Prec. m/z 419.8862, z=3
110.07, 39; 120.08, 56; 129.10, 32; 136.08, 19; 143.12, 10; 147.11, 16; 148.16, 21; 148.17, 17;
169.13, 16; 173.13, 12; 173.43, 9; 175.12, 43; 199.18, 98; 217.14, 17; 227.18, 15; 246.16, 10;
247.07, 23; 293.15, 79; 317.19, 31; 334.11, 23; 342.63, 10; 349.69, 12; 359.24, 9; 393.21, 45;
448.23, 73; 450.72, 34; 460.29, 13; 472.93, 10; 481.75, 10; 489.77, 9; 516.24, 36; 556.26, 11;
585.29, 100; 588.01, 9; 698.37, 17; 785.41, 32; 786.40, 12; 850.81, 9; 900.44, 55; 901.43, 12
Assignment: LIMDSLHMAAR, secure
Modifications: none
Calculated mass: 1256.6369 Da
Precursor error: -0.1 ppm
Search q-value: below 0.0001
Protein: Mitofusin-2 (MFN2, O95140)
Location: 374-384
Measured neutral mass: 1256.637 Da
Peak assignments:
110.07, 39 (Imm-H); 120.08, 56 (unknown); 129.10, 32 (unknown); 136.08, 19 (unknown); 143.12, 10 (unknown); 147.11, 16 (unknown); 148.16, 21 (unknown); 148.17, 17 (unknown);
169.13, 16 (unknown); 173.13, 12 (unknown); 173.43, 9 (unknown); 175.12, 43 (y1); 199.18, 98 (a2); 217.14, 17 (unknown); 227.18, 15 (b2); 246.16, 10 (y2);
247.07, 23 (internal MD); 293.15, 79 (y5++); 317.19, 31 (y3); 334.11, 23 (internal MDS); 342.63, 10 (unknown); 349.69, 12 (y6++); 359.24, 9 (unknown); 393.21, 45 (y7++);
448.23, 73 (y4); 450.72, 34 (y8++); 460.29, 13 (unknown); 472.93, 10 (unknown); 481.75, 10 (unknown); 489.77, 9 (unknown); 516.24, 36 (y9++); 556.26, 11 (unknown);
585.29, 100 (y5); 588.01, 9 (unknown); 698.37, 17 (y6); 785.41, 32 (y7); 786.40, 12 (unknown); 850.81, 9 (unknown); 900.44, 55 (y8); 901.43, 12 (unknown)

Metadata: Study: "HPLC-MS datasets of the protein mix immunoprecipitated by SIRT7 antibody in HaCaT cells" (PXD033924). The sample was sourced from Homo sapiens. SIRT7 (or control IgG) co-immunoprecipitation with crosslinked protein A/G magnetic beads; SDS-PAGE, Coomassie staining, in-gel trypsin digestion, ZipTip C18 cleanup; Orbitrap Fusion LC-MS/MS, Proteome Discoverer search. Sample details: strain: HaCaT; material: keratinocyte cell lysate; medium: DMEM with 10% fetal bovine serum. Digestion enzyme: trypsin. Instrument: Orbitrap Fusion (fragmentation by HCD).